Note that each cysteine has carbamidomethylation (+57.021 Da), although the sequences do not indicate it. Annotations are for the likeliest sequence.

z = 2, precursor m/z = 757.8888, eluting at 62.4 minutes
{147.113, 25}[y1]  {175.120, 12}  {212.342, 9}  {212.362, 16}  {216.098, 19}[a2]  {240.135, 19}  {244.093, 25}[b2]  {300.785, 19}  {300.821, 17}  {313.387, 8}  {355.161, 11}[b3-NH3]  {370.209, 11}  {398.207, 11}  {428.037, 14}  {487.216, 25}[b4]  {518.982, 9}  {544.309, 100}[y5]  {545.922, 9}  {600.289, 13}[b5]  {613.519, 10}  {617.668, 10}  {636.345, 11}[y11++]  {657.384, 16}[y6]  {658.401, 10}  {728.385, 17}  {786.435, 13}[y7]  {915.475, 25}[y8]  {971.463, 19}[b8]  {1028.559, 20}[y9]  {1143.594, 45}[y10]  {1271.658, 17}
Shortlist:
1. NEKDLEEIPSNVK (confidence 0.99)
Modified residues: none
Chemical formula: C64H107N17O25
Monoisotopic mass: 1513.7624 Da
Precursor mass error: +0.4 ppm
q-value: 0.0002

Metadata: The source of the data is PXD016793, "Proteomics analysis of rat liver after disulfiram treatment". Organism of origin: Rattus norvegicus. Protein digestion was performed with trypsin. Instrument: Q Exactive; fragmentation: HCD.